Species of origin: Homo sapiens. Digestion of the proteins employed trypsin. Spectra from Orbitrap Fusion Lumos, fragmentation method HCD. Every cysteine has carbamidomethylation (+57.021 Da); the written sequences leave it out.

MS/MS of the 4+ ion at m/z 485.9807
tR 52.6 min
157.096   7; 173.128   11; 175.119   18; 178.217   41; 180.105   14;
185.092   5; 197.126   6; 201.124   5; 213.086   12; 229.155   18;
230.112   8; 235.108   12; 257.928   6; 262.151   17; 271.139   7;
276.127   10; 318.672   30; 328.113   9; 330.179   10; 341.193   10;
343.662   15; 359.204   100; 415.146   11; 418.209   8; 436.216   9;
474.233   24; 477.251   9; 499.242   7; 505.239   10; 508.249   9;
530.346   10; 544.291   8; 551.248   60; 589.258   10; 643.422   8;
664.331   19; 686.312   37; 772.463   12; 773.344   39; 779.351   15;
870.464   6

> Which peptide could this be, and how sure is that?
SGKYDLDFK[+114.0429]SPDDPSR (confidence 0.99)

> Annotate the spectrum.
157.096: SP-CO internal | 175.119: y1 | 180.105: y3++ | 185.092: SP internal | 213.086: PD internal | 262.151: y2 | 276.127: b5++ | 328.113: PDD internal | 330.179: K[+114.0429]S internal | 341.193: y3-H2O | 343.662: y6++ | 359.204: y3 | 415.146: SPDD internal | 418.209: b4-H2O | 436.216: b4 | 474.233: y4 | 499.242: y8-H2O++ | 505.239: DFK[+114.0429] internal | 508.249: y8++ | 551.248: b5 | 589.258: y5 | 664.331: b6 | 686.312: y6 | 773.344: y7 | 779.351: b7

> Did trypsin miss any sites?
The number of missed sites is 1: after K3.